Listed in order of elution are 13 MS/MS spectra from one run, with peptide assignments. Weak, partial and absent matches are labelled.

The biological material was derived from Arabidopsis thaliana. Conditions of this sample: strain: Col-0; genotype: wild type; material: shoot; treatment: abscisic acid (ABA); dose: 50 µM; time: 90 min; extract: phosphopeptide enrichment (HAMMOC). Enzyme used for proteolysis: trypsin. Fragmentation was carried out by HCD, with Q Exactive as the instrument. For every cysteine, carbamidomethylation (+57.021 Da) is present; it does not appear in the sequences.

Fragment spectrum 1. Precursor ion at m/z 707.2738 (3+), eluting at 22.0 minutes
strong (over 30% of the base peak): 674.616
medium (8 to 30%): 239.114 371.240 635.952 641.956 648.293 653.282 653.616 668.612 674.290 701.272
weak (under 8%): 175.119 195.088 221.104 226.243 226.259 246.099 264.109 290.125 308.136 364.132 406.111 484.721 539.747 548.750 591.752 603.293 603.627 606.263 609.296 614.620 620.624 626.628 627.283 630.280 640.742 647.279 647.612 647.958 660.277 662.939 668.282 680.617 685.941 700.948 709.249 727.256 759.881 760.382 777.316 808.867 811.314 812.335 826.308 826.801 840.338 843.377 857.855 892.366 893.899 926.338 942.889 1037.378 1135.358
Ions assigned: 175.119 is y1 | 371.240 is y3 | 640.742 is y10 2+ | 857.855 is y14 2+ | 239.114 is b2 | 406.111 is b3 | 727.256 is b6 | 364.132 is b6 2+ | 840.338 is b7 | 484.721 is b8 2+ | 548.750 is b9 2+ | 606.263 is b10 2+ | 811.314 is y7-H3PO4 | 926.338 is y8-H3PO4 | 1135.358 is y9-NH3 | 591.752 is y10-H3PO4 2+ | 648.293 is y11-H3PO4 2+ | 808.867 is y14-H3PO4 2+ | 892.366 is y15-H3PO4 2+ | 942.889 is y16-H3PO4 2+ | 221.104 is b2-H2O | 308.136 is b3-H3PO4 | 709.249 is b6-H2O | 539.747 is b9-H2O 2+ | 826.308 is b14-H3PO4 2+ | 674.616 is parent-H3PO4 3+ | 685.941 is parent-CH4SO 3+ | 701.272 is parent-H2O 3+
Leading candidate: HTS[Phospho]PSHIKQDGS[Phospho]M[Oxidation]S[Phospho]PVR - 99%
Calculated monoisotopic mass: 2118.7996 Da

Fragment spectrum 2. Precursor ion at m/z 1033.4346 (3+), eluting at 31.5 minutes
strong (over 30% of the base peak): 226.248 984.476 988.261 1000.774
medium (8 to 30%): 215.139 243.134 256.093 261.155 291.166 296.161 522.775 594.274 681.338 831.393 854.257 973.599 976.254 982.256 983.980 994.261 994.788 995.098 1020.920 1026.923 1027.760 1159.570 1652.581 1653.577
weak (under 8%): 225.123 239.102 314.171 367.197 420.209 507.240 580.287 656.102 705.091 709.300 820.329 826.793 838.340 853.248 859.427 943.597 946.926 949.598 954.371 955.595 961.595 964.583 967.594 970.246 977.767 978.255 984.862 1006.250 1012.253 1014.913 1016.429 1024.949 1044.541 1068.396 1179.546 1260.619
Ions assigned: 261.155 is y2 | 859.427 is y7 | 1044.541 is y9 | 522.775 is y9 2+ | 1159.570 is y10 | 580.287 is y10 2+ | 1260.619 is y11 | 681.338 is y12 2+ | 831.393 is y15 2+ | 1179.546 is y21 2+ | 977.767 is y26 3+ | 256.093 is b3-H3PO4 | 820.329 is b15-H3PO4 2+ | 1000.774 is parent-H3PO4 3+ | 1027.760 is parent-NH3 3+
Leading candidate: S[Phospho]GEEEEPRDVNDNADTTN[Deamidated]GKENNQLNK - 90%
Calculated monoisotopic mass: 3097.2746 Da

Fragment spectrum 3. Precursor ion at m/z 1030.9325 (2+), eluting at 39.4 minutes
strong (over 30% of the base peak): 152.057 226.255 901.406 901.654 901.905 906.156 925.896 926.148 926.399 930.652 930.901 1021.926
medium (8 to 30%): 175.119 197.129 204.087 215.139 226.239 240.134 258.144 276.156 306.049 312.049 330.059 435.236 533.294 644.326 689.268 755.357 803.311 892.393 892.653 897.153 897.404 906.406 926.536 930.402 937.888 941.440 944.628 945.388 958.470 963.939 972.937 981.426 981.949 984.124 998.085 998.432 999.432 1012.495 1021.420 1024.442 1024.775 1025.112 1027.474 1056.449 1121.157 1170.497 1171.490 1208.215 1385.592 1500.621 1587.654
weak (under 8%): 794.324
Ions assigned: 175.119 is y1 | 435.236 is y3 | 689.268 is y5 | 803.311 is y6 | 999.432 is y8 | 1056.449 is y9 | 1170.497 is y10 | 1385.592 is y13 | 1500.621 is y14 | 1587.654 is y15 | 794.324 is y15 2+ | 937.888 is y18 2+ | 258.144 is b3 | 981.426 is y8-H2O | 958.470 is y9-H3PO4 | 240.134 is b3-H2O | 981.949 is parent-H3PO4 2+ | 1021.926 is parent-H2O 2+ | 1171.490 is y10 13C
Leading candidate: VSASESN[Deamidated]GGTNGPVNSS[Phospho]PYR - 90%
Calculated monoisotopic mass: 2059.8484 Da

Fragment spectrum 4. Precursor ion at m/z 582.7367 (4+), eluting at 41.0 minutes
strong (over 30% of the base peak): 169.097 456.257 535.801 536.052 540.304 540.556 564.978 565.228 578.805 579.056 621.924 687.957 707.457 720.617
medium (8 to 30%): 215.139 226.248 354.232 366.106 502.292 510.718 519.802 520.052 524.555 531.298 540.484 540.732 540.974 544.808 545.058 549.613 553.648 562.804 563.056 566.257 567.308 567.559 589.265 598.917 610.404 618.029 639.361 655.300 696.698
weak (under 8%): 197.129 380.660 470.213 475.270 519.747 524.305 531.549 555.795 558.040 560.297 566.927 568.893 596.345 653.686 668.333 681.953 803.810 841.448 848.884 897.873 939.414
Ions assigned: no ion series assigned
Leading candidate: unassigned

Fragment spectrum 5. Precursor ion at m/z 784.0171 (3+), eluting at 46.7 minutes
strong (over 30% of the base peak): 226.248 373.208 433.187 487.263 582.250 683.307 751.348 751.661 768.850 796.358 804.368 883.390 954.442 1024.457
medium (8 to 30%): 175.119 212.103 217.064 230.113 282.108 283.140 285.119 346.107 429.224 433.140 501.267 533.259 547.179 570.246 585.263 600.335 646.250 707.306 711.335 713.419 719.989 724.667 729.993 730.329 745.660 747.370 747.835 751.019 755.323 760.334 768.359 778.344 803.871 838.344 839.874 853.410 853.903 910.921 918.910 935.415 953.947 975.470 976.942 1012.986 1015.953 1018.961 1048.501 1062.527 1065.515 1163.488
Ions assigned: 175.119 is y1 | 487.263 is y4 | 838.344 is y7 | 1163.488 is y10 | 582.250 is y10 2+ | 747.835 is y13 2+ | 796.358 is y14 2+ | 839.874 is y15 2+ | 883.390 is y16 2+ | 918.910 is y17 2+ | 1024.457 is y19 2+ | 683.307 is y19 3+ | 585.263 is b6 | 1065.515 is y10-H3PO4 | 533.259 is y10-H3PO4 2+ | 747.370 is y14-H3PO4 2+ | 975.470 is y19-H3PO4 2+ | 1015.953 is y19-NH3 2+ | 285.119 is b3-H2O | 935.415 is b10-H2O | 778.344 is parent-NH3 3+ | 283.140 is internal-PNA | 429.224 is internal-PPPH
Leading candidate: SSQPNASSPPPHPPMPSS[Phospho]PSQR - 60% or SSQPNASSPPPHPPMPS[Phospho]SPSQR - 30%
The site of the modification is ambiguous.
Species: Arabidopsis thaliana

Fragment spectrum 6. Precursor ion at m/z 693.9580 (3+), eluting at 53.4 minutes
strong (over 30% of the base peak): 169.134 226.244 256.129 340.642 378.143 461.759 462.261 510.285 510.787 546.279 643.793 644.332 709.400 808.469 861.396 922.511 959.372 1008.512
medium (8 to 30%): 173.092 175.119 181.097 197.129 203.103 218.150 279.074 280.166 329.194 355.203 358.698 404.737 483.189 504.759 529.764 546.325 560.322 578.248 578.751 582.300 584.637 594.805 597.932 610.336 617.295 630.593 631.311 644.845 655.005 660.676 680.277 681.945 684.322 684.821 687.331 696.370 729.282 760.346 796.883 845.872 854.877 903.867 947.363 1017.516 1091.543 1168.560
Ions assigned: 175.119 is y1 | 329.194 is y3 | 680.277 is y6 | 340.642 is y6 2+ | 903.867 is y15 2+ | 173.092 is b2 | 1017.516 is b9 | 582.300 is y6-H3PO4 | 483.189 is y9-H3PO4 2+ | 854.877 is y15-H3PO4 2+ | 256.129 is b3-H2O | 709.400 is b7-H3PO4 | 355.203 is b7-H3PO4 2+
Leading candidate: ATTPIRS[Phospho]PISS[Phospho]EPSS[Phospho]PGR - 50% or ATTPIRS[Phospho]PIS[Phospho]SEPSS[Phospho]PGR - 25% or ATTPIRS[Phospho]PISS[Phospho]EPS[Phospho]SPGR - 10%
The site of the modification is ambiguous.

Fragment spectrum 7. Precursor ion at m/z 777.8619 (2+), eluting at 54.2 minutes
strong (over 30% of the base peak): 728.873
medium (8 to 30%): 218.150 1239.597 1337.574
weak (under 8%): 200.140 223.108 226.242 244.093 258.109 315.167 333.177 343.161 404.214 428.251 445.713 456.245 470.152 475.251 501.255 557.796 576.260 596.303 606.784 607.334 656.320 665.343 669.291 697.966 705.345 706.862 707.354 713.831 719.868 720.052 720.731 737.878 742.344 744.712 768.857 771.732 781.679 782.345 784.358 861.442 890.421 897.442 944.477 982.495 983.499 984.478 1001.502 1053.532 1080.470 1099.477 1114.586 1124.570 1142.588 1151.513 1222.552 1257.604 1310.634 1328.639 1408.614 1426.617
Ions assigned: 218.150 is y2 | 333.177 is y3 | 404.214 is y4 | 475.251 is y5 | 705.345 is y7 | 861.442 is y8 | 1099.477 is y10 | 606.784 is y11 2+ | 656.320 is y12 2+ | 713.831 is y13 2+ | 742.344 is y14 2+ | 244.093 is b3 | 343.161 is b4 | 456.245 is b5 | 1080.470 is b10 | 1151.513 is b11 | 576.260 is b11 2+ | 1222.552 is b12 | 1337.574 is b13 | 669.291 is b13 2+ | 1408.614 is b14 | 200.140 is y2-H2O | 315.167 is y3-H2O | 944.477 is y9-H3PO4 | 1001.502 is y10-H3PO4 | 501.255 is y10-H3PO4 2+ | 1114.586 is y11-H3PO4 | 557.796 is y11-H3PO4 2+ | 607.334 is y12-H3PO4 2+ | 596.303 is b7-H3PO4 | 982.495 is b10-H3PO4 | 1053.532 is b11-H3PO4 | 1124.570 is b12-H3PO4 | 1239.597 is b13-H3PO4 | 1310.634 is b14-H3PO4 | 428.251 is a5 | 728.873 is parent-H3PO4 2+ | 768.857 is parent-H2O 2+ | 258.109 is internal-AAD
Leading candidate: AGDVIGT[Phospho]RTEAADAK - 99%
Calculated monoisotopic mass: 1553.7087 Da | Termini: one end was not made by the enzyme

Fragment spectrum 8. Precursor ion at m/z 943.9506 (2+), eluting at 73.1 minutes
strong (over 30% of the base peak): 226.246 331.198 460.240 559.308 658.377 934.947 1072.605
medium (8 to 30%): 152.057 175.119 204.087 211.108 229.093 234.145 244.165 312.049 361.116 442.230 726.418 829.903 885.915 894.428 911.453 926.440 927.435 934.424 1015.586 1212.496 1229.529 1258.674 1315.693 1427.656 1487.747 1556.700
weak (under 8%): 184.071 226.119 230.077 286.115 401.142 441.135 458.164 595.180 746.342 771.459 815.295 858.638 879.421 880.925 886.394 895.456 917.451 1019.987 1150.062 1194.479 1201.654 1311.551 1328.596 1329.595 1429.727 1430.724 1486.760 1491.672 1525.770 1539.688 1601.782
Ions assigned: 234.145 is y2 | 331.198 is y3 | 460.240 is y4 | 559.308 is y5 | 658.377 is y6 | 771.459 is y7 | 1015.586 is y9 | 1072.605 is y10 | 1201.654 is y11 | 1258.674 is y12 | 1315.693 is y13 | 1429.727 is y14 | 1486.760 is y15 | 1601.782 is y16 | 829.903 is y17 2+ | 229.093 is b2 | 286.115 is b3 | 401.142 is b4 | 458.164 is b5 | 815.295 is b9 | 1229.529 is b13 | 1328.596 is b14 | 1427.656 is b15 | 1556.700 is b16 | 442.230 is y4-H2O | 441.135 is b5-NH3 | 1212.496 is b13-NH3 | 1311.551 is b14-NH3 | 1539.688 is b16-NH3 | 934.947 is parent-H2O 2+ | 230.077 is internal-GN[Deamidated]G | 1329.595 is b14 13C | 1430.724 is y14 13C
Leading candidate: NNGN[Deamidated]GNGGEGPFIVVEPSK - 95%
Calculated monoisotopic mass: 1885.8806 Da

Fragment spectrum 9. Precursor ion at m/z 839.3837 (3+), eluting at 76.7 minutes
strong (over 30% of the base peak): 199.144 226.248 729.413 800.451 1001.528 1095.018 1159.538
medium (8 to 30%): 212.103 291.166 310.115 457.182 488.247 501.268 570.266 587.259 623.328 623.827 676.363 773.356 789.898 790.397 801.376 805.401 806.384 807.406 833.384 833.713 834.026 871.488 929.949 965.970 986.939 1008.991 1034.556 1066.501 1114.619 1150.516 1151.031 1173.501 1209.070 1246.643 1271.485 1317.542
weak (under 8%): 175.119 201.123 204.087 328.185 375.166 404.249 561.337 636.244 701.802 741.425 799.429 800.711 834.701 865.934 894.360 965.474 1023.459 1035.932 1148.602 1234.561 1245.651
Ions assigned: 291.166 is y3 | 404.249 is y4 | 729.413 is y7 | 800.451 is y8 | 871.488 is y9 | 1034.556 is y10 | 1148.602 is y11 | 1245.651 is y12 | 623.328 is y12 2+ | 800.711 is y22 3+ | 310.115 is b3 | 457.182 is b4 | 570.266 is b5 | 806.384 is parent-H3PO4 3+ | 375.166 is internal-PNY | 623.827 is y12 2+ 13C
Leading candidate: DGHFLKTSCGS[Phospho]PNYAAPEVISGK isolated at M+1 - 70% or DGHFLKTS[Phospho]CGSPNYAAPEVISGK isolated at M+1 - 15% or DGHFLKT[Phospho]SCGSPNYAAPEVISGK isolated at M+1 - 10%
The site of the modification is ambiguous.

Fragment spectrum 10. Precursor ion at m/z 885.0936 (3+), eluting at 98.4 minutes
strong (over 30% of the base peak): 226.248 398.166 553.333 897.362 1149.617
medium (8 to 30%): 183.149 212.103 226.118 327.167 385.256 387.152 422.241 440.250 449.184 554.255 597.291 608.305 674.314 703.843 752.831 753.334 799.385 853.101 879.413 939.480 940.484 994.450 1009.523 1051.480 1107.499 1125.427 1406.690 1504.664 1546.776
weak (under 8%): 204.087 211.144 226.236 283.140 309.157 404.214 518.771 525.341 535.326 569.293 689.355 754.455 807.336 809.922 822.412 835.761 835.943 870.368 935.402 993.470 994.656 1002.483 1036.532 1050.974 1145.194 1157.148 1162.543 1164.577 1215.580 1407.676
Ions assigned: 897.362 is y7 | 449.184 is y7 2+ | 1107.499 is y9 | 554.255 is y9 2+ | 1504.664 is y13 | 752.831 is y13 2+ | 1050.974 is y19 2+ | 226.118 is b3 | 327.167 is b4 | 440.250 is b5 | 553.333 is b6 | 939.480 is b10 | 1036.532 is b11 | 1149.617 is b12 | 1546.776 is b16 | 799.385 is y7-H3PO4 | 1009.523 is y9-H3PO4 | 1406.690 is y13-H3PO4 | 703.843 is y13-H3PO4 2+ | 309.157 is b4-H2O | 422.241 is b5-H2O | 535.326 is b6-H2O | 525.341 is a6 | 879.413 is parent-NH3 3+ | 183.149 is internal-IP-CO | 211.144 is internal-IP | 212.103 is internal-PN | 283.140 is internal-PNA | 387.152 is internal-PSSD | 398.166 is internal-PNAD | 597.291 is internal-PSSDPI | 608.305 is internal-PIPNAD | 753.334 is y13 2+ 13C | 940.484 is b10 13C | 1051.480 is y19 2+ 13C
Leading candidate: PGATIIPSSDPIPNADPIPSSS[Phospho]FHR - 45% or PGATIIPSSDPIPNADPIPSS[Phospho]SFHR - 30% or PGATIIPSSDPIPNADPIPS[Phospho]SSFHR - 10%
The site of the modification is ambiguous.

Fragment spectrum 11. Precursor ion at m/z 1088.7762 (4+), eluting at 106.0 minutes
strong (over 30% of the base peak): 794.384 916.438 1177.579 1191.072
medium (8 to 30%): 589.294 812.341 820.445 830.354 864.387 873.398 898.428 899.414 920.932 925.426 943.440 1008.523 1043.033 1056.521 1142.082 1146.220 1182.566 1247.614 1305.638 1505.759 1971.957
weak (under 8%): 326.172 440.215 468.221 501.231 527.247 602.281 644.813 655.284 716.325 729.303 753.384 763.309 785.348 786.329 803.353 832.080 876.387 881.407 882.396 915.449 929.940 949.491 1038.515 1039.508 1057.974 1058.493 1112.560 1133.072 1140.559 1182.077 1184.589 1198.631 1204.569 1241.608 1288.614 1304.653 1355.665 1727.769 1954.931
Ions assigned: 873.398 is y13 2+ | 929.940 is y14 2+ | 1971.957 is y15 | 1204.569 is y18 2+ | 1727.769 is y13-H2O | 864.387 is y13-H2O 2+ | 920.932 is y14-H2O 2+ | 1954.931 is y15-NH3
Leading candidate: DDPELFVPQAAYASVVAGNRLS[Phospho]LIT[Phospho]RPLNS[Phospho]HAQHLRR - 20% or DDPELFVPQAAYAS[Phospho]VVAGNRLSLIT[Phospho]RPLNS[Phospho]HAQHLRR - 15%
The site of the modification is ambiguous.

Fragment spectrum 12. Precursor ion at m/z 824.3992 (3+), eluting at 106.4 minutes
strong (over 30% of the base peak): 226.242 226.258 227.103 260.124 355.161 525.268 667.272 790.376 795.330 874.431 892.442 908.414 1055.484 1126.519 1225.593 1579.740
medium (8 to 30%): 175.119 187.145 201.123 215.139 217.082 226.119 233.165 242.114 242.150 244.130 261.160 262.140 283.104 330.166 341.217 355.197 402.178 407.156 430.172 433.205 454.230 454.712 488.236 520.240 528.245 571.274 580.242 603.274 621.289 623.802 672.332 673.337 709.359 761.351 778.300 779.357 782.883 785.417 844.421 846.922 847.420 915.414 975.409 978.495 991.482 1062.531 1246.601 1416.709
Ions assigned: 262.140 is y2 | 433.205 is y4 | 580.242 is y5 | 667.272 is y6 | 795.330 is y7 | 908.414 is y8 | 454.712 is y8 2+ | 1055.484 is y9 | 528.245 is y9 2+ | 1126.519 is y10 | 1225.593 is y11 | 1579.740 is y14 | 790.376 is y14 2+ | 846.922 is y15 2+ | 260.124 is b3 | 488.236 is b5 | 779.357 is b7 | 892.442 is b8 | 1246.601 is b11 | 1416.709 is b13 | 244.130 is y2-H2O | 603.274 is y6-CH4SO | 778.300 is y7-NH3 | 844.421 is y8-CH4SO | 991.482 is y9-CH4SO | 242.114 is b3-H2O | 355.197 is b4-H2O | 571.274 is b6-H2O | 761.351 is b7-H2O | 874.431 is b8-H2O | 187.145 is internal-TL-CO | 215.139 is internal-TL | 217.082 is internal-DT | 227.103 is internal-PE | 233.165 is internal-FI-CO | 242.150 is internal-IQ | 261.160 is internal-FI | 330.166 is internal-TLD | 355.161 is internal-PEQ | 407.156 is internal-DTW[Trp->Kynurenin] | 454.230 is internal-PEQV | 520.240 is internal-LDTW[Trp->Kynurenin] | 525.268 is internal-PEQVA | 672.332 is internal-PEQVAF | 847.420 is y15 2+ 13C
Leading candidate: SATLDTW[Trp->Kynurenin]LPEQVAFIQSM[Oxidation]GNDK - 90%
Calculated monoisotopic mass: 2470.1686 Da

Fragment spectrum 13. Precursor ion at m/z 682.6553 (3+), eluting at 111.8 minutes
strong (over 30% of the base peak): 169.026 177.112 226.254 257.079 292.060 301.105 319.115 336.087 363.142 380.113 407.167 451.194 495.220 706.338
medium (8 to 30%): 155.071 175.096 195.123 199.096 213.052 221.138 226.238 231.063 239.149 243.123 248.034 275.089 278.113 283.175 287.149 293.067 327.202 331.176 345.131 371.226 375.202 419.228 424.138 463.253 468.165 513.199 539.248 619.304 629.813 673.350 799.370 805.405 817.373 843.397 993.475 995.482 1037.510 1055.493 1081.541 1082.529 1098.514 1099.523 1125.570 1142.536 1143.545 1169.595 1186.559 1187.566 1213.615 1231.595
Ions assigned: 619.304 is y5 | 706.338 is y6 | 805.405 is y7 | 995.482 is y8 | 817.373 is b8 | 799.370 is b8-H2O
Leading candidate: ADM[Oxidation]AEGLLFSW[Trp->Kynurenin]VSEEVSR - 40%